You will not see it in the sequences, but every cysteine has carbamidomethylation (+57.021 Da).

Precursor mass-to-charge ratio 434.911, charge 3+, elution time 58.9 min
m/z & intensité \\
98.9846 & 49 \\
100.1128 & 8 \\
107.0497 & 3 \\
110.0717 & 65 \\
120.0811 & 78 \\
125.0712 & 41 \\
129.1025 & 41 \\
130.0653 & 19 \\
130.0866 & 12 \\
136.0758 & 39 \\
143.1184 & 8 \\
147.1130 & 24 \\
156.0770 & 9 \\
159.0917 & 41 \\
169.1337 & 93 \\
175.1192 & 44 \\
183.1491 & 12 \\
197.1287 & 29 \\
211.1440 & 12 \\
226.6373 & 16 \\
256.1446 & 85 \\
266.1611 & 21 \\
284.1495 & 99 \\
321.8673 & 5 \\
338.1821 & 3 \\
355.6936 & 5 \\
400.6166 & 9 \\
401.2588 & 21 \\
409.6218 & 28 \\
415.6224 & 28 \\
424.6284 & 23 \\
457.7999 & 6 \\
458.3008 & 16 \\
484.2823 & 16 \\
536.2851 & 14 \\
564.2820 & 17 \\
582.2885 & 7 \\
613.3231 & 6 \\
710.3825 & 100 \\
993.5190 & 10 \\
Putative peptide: IPVPWPESLHK
Posterior probability: 99%
Monoisotopic mass: 1301.7132 Da; Intensity explained: 32%; Observed mass: 1301.711 Da
Peak identities: 110.0717 (imm. H), 129.1025 (y1-H2O), 130.0866 (y1-NH3), 147.1130 (y1), 159.0917 (imm. W), 183.1491 (a2), 211.1440 (b2), 266.1611 (y2-H2O), 338.1821 (int SLH), 355.6936 (y6++), 484.2823 (y4), 613.3231 (y5), 710.3825 (y6), 993.5190 (y8)

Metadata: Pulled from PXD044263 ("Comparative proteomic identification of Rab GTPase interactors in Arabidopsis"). The sample originates from Arabidopsis thaliana. Recorded for this sample: strain: Col-0; material: roots; treatment: naphthyl acetic acid; dose: 5 µM; time: 3 days after treatment (17 days growth); medium: 0.3x Murashige and Skoog, 1% sucrose, liquid; extract: anti-GFP co-immunoprecipitation of crosslinked microsomes. The digestion used trypsin. The instrument used was Q Exactive.